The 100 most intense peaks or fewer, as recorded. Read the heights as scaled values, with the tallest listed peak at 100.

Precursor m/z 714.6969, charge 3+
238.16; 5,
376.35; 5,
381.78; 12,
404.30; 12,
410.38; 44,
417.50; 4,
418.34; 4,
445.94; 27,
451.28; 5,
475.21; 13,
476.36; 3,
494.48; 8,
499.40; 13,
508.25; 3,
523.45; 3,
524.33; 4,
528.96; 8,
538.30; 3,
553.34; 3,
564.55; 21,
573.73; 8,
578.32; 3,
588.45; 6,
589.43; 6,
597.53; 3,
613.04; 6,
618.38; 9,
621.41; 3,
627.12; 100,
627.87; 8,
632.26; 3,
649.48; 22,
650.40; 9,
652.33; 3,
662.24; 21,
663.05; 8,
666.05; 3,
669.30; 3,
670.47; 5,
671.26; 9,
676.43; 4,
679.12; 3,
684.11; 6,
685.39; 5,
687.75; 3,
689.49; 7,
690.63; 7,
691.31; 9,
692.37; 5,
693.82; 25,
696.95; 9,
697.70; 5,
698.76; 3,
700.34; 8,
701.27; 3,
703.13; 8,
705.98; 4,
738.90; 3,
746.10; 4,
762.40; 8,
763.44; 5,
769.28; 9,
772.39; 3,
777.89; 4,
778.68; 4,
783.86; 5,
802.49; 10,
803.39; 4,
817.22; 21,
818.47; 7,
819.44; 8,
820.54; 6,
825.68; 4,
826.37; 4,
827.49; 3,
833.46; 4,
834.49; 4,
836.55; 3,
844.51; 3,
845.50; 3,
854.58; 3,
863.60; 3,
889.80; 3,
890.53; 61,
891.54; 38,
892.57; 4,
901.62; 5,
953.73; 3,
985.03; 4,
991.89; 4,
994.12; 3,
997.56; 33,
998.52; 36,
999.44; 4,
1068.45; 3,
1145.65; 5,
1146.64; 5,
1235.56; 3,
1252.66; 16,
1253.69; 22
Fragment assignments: 627.12 [y12^2+]; 890.53 [b7]; 410.38 [b6^2+]; 891.54 [b7 13C]; 997.56 [y9]; 445.94 [b7^2+]; 649.48 [b4]; 662.24 [y13^2+]; 564.55 [b10-H2O^2+]; 1252.66 [y12]; 499.40 [y9^2+]; 381.78 [b5^2+]; 691.31 [y14^2+]; 650.40 [b4 13C]; 819.44 [b6]; 700.34 [y6]; 762.40 [b5]; 820.54 [b6 13C]; 1145.65 [b10]; 701.27 [y6 13C]; 553.34 [y5]; 1068.45 [y10]
Candidates:
  (tmtpro)-GDTALGAPSAPEAFYAGSR (near certain)
Modifications: a TMTpro tag on the N-terminus | Error: -1.2 ppm | Explained intensity: 50% | Backbone bonds with an ion: 8 of 18 | Protein's organism: Homo sapiens | Precursor neutral mass: 2141.069 Da

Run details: The analysed material came from Homo sapiens. Conditions of this sample: strain: HEK293T; material: cell lysate, soluble fraction after heating; treatment: thermal gradient 42-62 °C (PISA); fraction: 2. Peptides were produced with trypsin as the protease. Run on Orbitrap Eclipse, fragmented with CID. MS2 resolution: low (0.5 m/z tolerance).